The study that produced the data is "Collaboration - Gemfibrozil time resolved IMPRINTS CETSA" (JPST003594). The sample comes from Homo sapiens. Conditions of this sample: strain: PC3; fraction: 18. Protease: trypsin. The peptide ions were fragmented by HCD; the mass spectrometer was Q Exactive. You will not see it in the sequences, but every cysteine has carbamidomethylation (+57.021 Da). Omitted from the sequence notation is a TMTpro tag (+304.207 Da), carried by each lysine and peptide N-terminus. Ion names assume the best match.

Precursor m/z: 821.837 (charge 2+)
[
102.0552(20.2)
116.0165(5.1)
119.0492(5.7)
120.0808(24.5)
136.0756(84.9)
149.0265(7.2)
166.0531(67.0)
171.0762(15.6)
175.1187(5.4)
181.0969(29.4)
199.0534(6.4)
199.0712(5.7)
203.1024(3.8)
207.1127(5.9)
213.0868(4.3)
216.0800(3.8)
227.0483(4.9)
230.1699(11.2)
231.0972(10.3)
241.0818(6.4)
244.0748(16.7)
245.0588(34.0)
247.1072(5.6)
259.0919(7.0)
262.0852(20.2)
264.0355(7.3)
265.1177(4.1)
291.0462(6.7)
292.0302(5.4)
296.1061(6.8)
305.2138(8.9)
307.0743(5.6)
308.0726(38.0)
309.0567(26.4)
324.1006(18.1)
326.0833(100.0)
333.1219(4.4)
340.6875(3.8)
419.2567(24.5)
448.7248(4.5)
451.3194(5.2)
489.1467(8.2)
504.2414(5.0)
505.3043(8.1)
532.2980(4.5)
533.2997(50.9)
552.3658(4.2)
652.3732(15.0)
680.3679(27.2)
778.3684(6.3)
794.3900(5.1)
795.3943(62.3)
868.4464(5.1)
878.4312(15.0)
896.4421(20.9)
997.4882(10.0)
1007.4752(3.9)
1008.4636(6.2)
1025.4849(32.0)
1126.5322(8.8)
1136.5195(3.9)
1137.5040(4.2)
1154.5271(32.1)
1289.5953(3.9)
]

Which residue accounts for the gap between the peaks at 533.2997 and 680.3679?
The observed gap, 147.0682, agrees with the residue mass of phenylalanine (F), 147.0684.

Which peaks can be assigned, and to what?
166.0531,y1
326.0833,y2
489.1467,y3
419.2567,b1
533.2997,b2
680.3679,b3
795.3943,b4
896.4421,b5
1025.4849,b6
1154.5271,b7
262.0852,y2-CH4SO
308.0726,y2-H2O
778.3684,b4-NH3
878.4312,b5-H2O
1007.4752,b6-H2O
1008.4636,b6-NH3
1136.5195,b7-H2O
1137.5040,b7-NH3
505.3043,a2
652.3732,a3
868.4464,a5
997.4882,a6
1126.5322,a7
203.1024,int. TE-CO
213.0868,int. TE-H2O
231.0972,int. TE
241.0818,int. EE-H2O
259.0919,int. EE
296.1061,int. YC-CO
324.1006,int. YC
102.0552,immonium E
120.0808,immonium F
136.0756,immonium Y
305.2138,tag ion

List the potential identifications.
NNFDTEEYCM[+15.9949] (confident, 99%)

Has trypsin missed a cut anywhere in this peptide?
No missed sites.